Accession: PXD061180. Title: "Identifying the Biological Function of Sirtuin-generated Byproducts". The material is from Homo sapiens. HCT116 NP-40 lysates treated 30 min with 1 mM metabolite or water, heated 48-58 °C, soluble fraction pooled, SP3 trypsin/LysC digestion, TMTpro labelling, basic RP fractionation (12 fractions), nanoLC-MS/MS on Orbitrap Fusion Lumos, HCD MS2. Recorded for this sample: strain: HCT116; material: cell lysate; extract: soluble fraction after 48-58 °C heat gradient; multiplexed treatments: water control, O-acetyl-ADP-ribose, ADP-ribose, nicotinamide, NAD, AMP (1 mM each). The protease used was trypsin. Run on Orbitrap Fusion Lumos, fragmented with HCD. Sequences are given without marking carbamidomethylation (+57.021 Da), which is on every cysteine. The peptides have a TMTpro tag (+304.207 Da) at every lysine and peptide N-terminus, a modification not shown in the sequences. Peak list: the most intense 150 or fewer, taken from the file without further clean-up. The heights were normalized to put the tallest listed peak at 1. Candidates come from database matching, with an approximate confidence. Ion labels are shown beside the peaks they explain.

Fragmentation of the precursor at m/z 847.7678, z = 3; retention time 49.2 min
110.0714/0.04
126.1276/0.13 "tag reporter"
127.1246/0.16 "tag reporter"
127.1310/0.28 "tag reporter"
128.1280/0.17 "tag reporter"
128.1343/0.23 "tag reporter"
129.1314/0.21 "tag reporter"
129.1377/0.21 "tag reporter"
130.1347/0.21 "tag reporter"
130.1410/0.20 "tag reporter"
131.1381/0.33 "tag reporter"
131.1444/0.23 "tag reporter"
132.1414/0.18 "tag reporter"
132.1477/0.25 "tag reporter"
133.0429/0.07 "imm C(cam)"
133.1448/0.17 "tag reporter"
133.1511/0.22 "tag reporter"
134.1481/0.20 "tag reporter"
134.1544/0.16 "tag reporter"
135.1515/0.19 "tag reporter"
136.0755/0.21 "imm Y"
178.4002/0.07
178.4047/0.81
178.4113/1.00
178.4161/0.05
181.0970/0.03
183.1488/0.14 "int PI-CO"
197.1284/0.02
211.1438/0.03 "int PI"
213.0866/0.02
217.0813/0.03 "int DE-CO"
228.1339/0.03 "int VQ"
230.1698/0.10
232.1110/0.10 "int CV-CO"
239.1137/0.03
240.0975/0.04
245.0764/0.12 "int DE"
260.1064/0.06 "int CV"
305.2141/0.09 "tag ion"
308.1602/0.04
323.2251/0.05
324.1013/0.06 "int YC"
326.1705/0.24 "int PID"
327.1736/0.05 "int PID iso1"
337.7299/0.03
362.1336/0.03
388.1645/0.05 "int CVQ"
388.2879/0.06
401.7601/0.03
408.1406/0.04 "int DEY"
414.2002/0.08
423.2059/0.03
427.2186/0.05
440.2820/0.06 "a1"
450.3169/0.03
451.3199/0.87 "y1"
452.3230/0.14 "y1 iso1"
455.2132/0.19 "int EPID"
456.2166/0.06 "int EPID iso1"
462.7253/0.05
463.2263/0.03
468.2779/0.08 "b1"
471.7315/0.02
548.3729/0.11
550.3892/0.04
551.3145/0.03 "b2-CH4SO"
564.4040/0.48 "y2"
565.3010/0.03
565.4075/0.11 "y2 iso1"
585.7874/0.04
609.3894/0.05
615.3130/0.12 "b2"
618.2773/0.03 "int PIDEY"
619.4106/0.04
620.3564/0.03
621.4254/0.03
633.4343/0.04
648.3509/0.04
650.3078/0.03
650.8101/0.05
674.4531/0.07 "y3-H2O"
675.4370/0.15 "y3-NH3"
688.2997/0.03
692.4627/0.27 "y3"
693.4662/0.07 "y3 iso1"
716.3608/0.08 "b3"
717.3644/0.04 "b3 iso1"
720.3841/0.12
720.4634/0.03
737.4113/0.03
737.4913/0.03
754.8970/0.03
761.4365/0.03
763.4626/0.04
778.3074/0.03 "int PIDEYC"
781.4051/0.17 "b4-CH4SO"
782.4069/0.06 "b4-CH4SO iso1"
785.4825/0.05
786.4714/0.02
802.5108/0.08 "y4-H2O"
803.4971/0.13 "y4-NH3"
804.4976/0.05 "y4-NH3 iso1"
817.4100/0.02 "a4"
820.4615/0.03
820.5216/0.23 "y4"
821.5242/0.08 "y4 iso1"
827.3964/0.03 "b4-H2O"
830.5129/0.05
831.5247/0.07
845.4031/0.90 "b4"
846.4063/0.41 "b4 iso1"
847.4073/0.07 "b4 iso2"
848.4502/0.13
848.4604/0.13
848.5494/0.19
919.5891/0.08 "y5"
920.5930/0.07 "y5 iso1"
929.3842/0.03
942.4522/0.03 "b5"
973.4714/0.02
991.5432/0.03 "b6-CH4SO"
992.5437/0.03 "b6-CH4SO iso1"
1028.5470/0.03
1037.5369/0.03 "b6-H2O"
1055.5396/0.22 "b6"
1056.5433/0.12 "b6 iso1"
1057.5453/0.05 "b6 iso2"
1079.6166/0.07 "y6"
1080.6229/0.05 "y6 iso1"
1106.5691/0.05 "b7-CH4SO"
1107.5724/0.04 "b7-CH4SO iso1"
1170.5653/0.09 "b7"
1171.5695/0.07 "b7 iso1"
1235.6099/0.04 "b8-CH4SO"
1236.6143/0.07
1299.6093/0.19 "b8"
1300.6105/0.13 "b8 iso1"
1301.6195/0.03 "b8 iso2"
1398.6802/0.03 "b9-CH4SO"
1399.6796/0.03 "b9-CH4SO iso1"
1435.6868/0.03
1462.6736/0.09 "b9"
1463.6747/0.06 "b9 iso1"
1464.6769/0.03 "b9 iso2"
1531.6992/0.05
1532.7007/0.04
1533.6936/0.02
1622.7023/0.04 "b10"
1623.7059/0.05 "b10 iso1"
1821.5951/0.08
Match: YM[Oxidation]TEPIDEYCVQQLK (99%)
Calculated mass: 2540.2788 Da
Error: +1.1 ppm
Explained intensity: 72%
Bond coverage: 14 of 14
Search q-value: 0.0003
Observed mass: 2540.282 Da
Stretches of unproven order: none